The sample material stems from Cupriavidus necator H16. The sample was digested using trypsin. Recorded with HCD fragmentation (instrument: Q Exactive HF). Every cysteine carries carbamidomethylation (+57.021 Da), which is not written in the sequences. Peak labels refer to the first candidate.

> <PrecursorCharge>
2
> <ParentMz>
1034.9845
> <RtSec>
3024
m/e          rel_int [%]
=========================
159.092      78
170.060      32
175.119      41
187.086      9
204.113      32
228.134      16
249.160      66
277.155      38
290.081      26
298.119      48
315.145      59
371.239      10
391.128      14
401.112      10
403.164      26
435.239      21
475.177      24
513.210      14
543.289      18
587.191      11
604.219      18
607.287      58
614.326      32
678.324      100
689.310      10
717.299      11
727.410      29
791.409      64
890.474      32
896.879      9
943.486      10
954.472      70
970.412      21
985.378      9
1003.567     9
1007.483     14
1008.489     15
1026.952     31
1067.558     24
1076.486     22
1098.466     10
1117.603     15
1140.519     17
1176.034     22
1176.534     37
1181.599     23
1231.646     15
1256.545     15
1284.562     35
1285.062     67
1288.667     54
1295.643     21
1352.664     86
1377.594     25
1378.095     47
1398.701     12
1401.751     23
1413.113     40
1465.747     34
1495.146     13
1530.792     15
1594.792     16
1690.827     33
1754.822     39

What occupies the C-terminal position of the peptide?
Arginine, written R.

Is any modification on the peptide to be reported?
Yes (oxidation on M15).

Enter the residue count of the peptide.
Peptide length = 17 residues.

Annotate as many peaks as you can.
175.12 = y_1, 435.24 = y_3, 607.29 = y_5, 678.32 = y_6, 791.41 = y_7, 954.47 = y_8, 1067.56 = y_9, 1181.60 = y_10, 1295.64 = y_11, 1352.66 = y_12, 1465.75 = y_13, 1594.79 = y_14, 1754.82 = y_15, 315.15 = b_2, 475.18 = b_3, 604.22 = b_4, 717.30 = b_5, 371.24 = y_3-CH4SO, 543.29 = y_5-CH4SO, 614.33 = y_6-CH4SO, 727.41 = y_7-CH4SO, 890.47 = y_8-CH4SO, 1117.60 = y_10-CH4SO, 1231.65 = y_11-CH4SO, 1288.67 = y_12-CH4SO, 1401.75 = y_13-CH4SO, 1530.79 = y_14-CH4SO, 1690.83 = y_15-CH4SO, 298.12 = b_2-NH3, 587.19 = b_4-NH3, 985.38 = b_8-NH3, 1098.47 = b_9-NH3, 689.31 = a_5, 228.13 = internal NL, 249.16 = internal LY-CO, 277.16 = internal LY, 290.08 = internal CE, 391.13 = internal AGDM(ox), 403.16 = internal CEL, 159.09 = imm W

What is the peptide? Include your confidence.
WQCELGNNLYIAGDM(ox)LR
How sure: 99%

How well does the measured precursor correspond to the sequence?
Compared with the calculated m/z (1034.9826), the error amounts to +1.8 ppm.